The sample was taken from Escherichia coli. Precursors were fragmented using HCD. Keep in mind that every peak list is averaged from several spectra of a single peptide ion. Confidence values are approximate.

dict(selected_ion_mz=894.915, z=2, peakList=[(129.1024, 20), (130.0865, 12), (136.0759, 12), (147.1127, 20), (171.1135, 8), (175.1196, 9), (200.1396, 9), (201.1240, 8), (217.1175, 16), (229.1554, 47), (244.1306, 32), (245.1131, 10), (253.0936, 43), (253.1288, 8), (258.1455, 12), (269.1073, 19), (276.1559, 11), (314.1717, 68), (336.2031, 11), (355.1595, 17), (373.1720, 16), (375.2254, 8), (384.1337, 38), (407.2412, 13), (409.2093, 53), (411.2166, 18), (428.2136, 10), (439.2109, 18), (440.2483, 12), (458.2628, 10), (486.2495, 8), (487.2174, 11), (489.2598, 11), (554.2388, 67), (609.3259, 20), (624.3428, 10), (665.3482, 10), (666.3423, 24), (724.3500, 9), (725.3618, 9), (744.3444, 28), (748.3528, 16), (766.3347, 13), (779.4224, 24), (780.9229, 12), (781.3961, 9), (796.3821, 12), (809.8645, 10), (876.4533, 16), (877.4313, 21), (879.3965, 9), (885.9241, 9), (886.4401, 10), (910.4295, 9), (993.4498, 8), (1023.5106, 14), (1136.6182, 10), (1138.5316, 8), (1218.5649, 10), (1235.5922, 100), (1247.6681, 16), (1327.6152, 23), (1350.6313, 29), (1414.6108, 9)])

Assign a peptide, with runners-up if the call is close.
GIMHDPDLNGSYNVEK (prob. 99%)

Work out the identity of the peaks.
y1 (147.1127) | y2 (276.1559) | y3 (375.2254) | y4 (489.2598) | y7 (796.3821) | y8 (910.4295) | y9 (1023.5106) | y10 (1138.5316) | y11 (1235.5922) | y12 (1350.6313) | y13(2+) (744.3444) | y14(2+) (809.8645) | b2 (171.1135) | b4 (439.2109) | b5 (554.2388) | b8 (879.3965) | b9 (993.4498) | b13 (1414.6108) | y1-18 (129.1024) | y1-17 (130.0865) | y2-18 (258.1455) | y11-17 (1218.5649) | a4 (411.2166) | precursor-18(2+) (885.9241) | MHD internal (384.1337) | Imm-Y (136.0759) | precursor-18(2+) M+1 (886.4401)

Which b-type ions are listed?
b2, b4, b5, b8, b9 and b13.

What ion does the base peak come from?
m/z 1235.5922 is due to y11, that is, the last 11 residues (PDLNGSYNVEK), charge 1+.

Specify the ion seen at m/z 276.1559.
For m/z 276.1559, the assignment is y2: the last 2 residues (EK), charge 1+.

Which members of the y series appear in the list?
y1, y2, y3, y4, y7, y8, y9, y10, y11, y12, y13 and y14.